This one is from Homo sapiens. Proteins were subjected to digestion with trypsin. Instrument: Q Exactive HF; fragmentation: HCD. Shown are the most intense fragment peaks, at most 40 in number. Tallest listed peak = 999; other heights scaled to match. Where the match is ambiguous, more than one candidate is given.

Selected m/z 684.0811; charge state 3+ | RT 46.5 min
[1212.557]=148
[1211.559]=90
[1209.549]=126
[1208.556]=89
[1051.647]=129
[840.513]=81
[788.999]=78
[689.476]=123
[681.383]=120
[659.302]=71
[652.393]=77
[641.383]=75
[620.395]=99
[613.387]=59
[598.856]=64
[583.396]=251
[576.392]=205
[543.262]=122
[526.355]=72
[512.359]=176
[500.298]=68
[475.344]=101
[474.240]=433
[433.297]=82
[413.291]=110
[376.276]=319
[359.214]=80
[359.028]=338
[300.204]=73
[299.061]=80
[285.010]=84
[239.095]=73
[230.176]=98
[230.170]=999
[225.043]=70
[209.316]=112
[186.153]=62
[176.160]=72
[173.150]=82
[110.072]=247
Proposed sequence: [TMT6plex]-EDS[Dehydrated]VK[TMT6plex]PGAHLTVK[TMT6plex] [very likely]
Modifications: a TMT 6/10/11-plex tag on the N-terminus, dehydration on S3, a TMT 6/10/11-plex tag on K5 and a TMT 6/10/11-plex tag on K13; Molecular formula: C84[13C]12H159N20[15N]3O25; Backbone bonds with an ion: 8 of 12; Protein match: Heterogeneous nuclear ribonucleoprotein A3 (HNRNPA3, P51991); Observed mass: 2049.221 Da; Order not shown by the fragments: V4-K5, P6-H9
Labelled peaks:
m/z 110.072: H immonium
m/z 230.170: intact tag
m/z 359.214: b1
m/z 376.276: y1
m/z 474.240: b2
m/z 475.344: y2
m/z 500.298: b5^2+
m/z 526.355: internal S[Dehydrated]VK[TMT6plex]
m/z 543.262: b3
m/z 576.392: y3
m/z 641.383: internal DS[Dehydrated]VK[TMT6plex]
m/z 681.383: b9^2+
m/z 689.476: y4
m/z 788.999: y11^2+
m/z 1051.647: y8